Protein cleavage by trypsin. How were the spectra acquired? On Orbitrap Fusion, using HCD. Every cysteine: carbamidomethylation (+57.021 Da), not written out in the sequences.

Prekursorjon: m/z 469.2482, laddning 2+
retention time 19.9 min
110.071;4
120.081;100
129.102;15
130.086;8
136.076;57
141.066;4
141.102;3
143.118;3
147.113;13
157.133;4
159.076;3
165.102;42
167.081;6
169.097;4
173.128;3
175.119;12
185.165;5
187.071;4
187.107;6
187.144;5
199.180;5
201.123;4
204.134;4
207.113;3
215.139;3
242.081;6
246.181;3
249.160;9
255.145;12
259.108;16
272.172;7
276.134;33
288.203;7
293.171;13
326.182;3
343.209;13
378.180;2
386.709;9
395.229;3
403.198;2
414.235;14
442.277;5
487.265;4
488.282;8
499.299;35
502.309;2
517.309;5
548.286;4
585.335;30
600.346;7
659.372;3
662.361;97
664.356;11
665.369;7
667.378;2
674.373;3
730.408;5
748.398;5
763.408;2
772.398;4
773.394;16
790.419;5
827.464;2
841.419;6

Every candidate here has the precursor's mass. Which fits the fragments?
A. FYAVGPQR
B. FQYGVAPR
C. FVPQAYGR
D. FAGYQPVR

Answer: B

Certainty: 99%
Fragment annotation: 120.08: imm F; 662.36: y6; 136.08: imm Y; 499.30: y5; 276.13: b2; 773.39: y7-NH3; 259.11: b2-NH3; 343.21: y3; 255.15: y2-NH3; 175.12: y1; 272.17: y2; 790.42: y7; 442.28: y4; 169.10: int. AP; 326.18: y3-NH3; 141.10: int. AP-CO